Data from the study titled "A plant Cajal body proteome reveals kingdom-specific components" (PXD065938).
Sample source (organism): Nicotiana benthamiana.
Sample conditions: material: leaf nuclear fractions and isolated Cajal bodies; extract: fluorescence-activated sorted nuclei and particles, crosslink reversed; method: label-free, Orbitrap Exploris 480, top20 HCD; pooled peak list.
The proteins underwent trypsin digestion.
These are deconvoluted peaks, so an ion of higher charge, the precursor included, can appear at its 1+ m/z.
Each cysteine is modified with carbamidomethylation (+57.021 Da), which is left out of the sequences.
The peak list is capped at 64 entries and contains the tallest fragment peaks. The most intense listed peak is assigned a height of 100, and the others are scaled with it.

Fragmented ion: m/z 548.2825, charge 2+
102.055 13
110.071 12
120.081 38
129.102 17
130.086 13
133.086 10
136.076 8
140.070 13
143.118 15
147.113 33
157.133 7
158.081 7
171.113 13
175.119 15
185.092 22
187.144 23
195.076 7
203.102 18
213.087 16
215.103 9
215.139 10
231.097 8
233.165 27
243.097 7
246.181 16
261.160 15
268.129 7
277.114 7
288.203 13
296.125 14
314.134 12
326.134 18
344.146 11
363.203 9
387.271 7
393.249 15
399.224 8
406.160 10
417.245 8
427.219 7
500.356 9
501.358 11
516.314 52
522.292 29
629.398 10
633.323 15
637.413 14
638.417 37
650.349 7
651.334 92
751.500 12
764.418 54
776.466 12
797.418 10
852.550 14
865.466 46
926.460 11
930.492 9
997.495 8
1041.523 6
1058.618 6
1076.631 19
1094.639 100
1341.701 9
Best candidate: ETTLEQ(+0.98)FVK, 0.99
Modified residues: deamidation on Q6
Molecular formula: C49H78N10O18
Share of listed intensity explained: 40%
Bonds covered: 7 of 8
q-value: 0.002
Neutral mass: 1094.550 Da
Order not shown by the fragments: E1-T2
Fragment annotation:
ion	m/z
a1+	102.055
F immonium	120.081
y1-H2O+	129.102
y1-NH3+	130.086
y1+	147.113
a2+	203.102
b2-H2O+	213.087
b2+	231.097
y2+	246.181
b3-H2O+	314.134
y3+	393.249
internal EQ(+0.98)F	406.160
b4-H2O+	427.219
y4+	522.292
y5-H2O+	633.323
y5+	651.334
y6+	764.418
y7+	865.466